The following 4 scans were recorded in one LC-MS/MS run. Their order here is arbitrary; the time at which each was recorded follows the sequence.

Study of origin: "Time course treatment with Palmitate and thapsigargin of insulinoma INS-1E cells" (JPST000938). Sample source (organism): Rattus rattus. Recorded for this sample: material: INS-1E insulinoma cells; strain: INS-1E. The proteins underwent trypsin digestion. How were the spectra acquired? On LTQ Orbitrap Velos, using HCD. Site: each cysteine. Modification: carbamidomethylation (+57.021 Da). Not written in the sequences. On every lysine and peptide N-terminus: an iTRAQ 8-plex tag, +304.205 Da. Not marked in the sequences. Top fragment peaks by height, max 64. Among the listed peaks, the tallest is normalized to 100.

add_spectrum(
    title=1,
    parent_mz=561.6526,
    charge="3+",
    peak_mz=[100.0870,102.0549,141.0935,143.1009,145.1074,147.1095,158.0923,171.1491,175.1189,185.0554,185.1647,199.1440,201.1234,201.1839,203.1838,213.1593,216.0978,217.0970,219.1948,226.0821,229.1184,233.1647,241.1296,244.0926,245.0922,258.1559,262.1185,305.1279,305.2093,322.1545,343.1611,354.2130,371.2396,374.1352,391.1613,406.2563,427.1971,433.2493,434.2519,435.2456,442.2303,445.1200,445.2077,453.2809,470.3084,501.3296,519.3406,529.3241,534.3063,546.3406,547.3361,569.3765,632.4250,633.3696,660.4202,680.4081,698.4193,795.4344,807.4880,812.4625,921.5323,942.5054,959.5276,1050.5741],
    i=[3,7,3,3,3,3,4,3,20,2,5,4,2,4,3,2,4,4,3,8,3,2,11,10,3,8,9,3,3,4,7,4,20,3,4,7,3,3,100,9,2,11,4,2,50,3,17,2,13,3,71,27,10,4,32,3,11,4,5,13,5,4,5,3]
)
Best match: ELLFNEVVIM(+15.99)R [99%]
Matched peaks: 434.2519 b1; 547.3361 b2; 470.3084 y4-CH4SO; 660.4202 b3; 569.3765 y5-CH4SO; 175.1189 y1; 371.2396 y3-CH4SO; 519.3406 a2; 812.4625 y7-CH4SO; 534.3063 y4; 698.4193 y6-CH4SO; 632.4250 a3; 244.0926 int. NE; 435.2456 y3; 262.1185 int. FN; 258.1559 y2-CH4SO; 226.0821 int. NE-H2O; 406.2563 a1; 343.1611 int. NEV; 102.0549 imm E; 185.1647 int. VI-CO; 807.4880 b4; 921.5323 b5; 959.5276 y8-CH4SO; 199.1440 int. VV; 216.0978 int. NE-CO; 158.0923 y1-NH3; 322.1545 y2; 391.1613 int. FNE; 633.3696 y5; 171.1491 int. VV-CO; 1050.5741 b6; 245.0922 int. NE isotope; 305.1279 y2-NH3; 229.1184 int. EV; 305.2093 tag ion; 201.1234 int. EV-CO; 529.3241 b2-H2O; 213.1593 int. VI; 442.2303 int. NEVV
tR = 57.5 min

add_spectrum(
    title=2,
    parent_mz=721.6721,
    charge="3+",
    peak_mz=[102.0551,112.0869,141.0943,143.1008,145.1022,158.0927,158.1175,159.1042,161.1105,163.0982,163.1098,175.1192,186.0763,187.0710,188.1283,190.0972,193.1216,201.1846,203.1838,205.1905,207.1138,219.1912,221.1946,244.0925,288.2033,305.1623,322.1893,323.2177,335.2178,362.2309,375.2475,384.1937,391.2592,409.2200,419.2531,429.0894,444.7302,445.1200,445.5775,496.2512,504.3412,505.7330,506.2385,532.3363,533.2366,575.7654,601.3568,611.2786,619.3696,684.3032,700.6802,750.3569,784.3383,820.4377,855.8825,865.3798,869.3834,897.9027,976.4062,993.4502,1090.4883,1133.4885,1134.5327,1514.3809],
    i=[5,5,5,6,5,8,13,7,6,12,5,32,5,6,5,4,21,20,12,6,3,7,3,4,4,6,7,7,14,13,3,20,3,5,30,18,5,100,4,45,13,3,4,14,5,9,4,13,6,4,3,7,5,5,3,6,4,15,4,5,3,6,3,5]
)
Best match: GGISSGGEGM(+15.99)QDRDSSFR [99%]
Matched peaks: 496.2512 y4; 175.1192 y1; 419.2531 b2; 384.1937 y6++; 532.3363 b3; 611.2786 y5; 362.2309 b1; 504.3412 a3; 158.0927 y1-NH3; 322.1893 y2; 750.3569 y6-NH3; 619.3696 b4; 865.3798 y7-NH3; 305.1623 y2-NH3; 409.2200 y3; 112.0869 imm R-NH3; 102.0551 imm E; 993.4502 y8-NH3; 820.4377 b7; 244.0925 int. GGE; 601.3568 b4-H2O; 506.2385 y8++ isotope; 869.3834 b15-NH3++; 505.7330 y8++; 391.2592 a2
tR = 18.1 min

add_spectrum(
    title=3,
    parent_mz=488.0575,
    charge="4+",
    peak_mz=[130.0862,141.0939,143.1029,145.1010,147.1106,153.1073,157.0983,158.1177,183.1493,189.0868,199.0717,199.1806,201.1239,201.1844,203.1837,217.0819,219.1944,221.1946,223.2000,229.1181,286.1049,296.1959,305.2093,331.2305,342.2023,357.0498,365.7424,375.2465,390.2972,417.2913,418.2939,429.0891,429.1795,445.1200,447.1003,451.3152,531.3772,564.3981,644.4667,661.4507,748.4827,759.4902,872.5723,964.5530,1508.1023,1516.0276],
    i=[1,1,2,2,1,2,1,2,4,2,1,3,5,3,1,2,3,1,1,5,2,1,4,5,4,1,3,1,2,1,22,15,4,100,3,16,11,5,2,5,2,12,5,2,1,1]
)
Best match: IILDLISESPIK [99%]
Matched peaks: 418.2939 b1; 451.3152 y1; 759.4902 b4; 531.3772 b2; 872.5723 b5; 661.4507 y3; 564.3981 y2; 331.2305 y3++; 342.2023 int. ILD; 305.2093 tag ion; 365.7424 y4-H2O++; 390.2972 a1; 748.4827 y4; 964.5530 y6; 644.4667 b3
tR = 67.6 min

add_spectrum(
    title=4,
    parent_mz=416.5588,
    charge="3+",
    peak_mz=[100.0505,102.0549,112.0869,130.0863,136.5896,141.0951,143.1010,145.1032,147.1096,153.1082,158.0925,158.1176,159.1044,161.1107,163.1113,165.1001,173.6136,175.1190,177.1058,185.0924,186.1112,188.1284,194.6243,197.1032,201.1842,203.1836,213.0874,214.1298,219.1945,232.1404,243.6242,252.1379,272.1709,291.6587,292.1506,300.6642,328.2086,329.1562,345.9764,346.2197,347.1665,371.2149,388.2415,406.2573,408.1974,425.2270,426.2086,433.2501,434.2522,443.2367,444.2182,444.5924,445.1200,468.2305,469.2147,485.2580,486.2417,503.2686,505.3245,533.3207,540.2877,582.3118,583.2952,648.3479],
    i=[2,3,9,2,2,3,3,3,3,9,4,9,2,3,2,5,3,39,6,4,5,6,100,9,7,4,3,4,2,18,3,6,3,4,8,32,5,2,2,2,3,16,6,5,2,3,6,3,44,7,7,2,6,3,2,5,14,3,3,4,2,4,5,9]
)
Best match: EVDPDGRR [98%]
Matched peaks: 194.6243 y3++; 434.2522 b1; 175.1190 y1; 300.6642 y5++; 371.2149 y3-NH3; 486.2417 y4-NH3; 648.3479 b3; 112.0869 imm R-NH3; 292.1506 y5-NH3++; 252.1379 y4++; 426.2086 int. PDGR; 388.2415 y3; 186.1112 y3-NH3++; 406.2573 a1; 485.2580 y4-H2O; 583.2952 y5-NH3; 214.1298 int. GR; 582.3118 y5-H2O; 291.6587 y5-H2O++; 533.3207 b2; 158.0925 y1-NH3; 185.0924 int. DP-CO; 243.6242 y4-NH3++; 505.3245 a2; 213.0874 int. DP; 102.0549 imm E; 503.2686 y4; 329.1562 int. DGR
tR = 11.1 min